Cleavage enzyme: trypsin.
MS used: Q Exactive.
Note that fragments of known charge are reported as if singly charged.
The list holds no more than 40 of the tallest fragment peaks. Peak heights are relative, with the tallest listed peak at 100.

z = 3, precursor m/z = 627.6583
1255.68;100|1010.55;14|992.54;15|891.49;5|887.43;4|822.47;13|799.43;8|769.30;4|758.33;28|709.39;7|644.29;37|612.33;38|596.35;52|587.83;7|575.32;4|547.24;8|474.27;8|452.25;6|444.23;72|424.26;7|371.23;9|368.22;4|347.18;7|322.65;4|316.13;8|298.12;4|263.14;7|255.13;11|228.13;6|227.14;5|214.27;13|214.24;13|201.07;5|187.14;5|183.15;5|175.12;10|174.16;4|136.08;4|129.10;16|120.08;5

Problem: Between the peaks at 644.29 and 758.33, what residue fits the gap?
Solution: The match is asparagine (N): gap 114.04, residue mass 114.04.

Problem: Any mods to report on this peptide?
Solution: No reportable modification.

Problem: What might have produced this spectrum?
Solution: KLEPSGPISTINPCPPCK, 99%

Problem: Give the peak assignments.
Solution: [(347.18, "y3"), (444.23, "y4"), (547.24, "y5"), (644.29, "y6"), (322.65, "y6 2+"), (758.33, "y7"), (371.23, "b3"), (612.33, "b6"), (709.39, "b7"), (822.47, "b8"), (1010.55, "b10"), (129.10, "y1-H2O"), (891.49, "b9-H2O"), (992.54, "b10-H2O"), (201.07, "int. PC"), (228.13, "int. IN"), (298.12, "int. PCP"), (452.25, "int. PSGPI")]

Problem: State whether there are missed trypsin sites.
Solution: Missed after K1; count 1.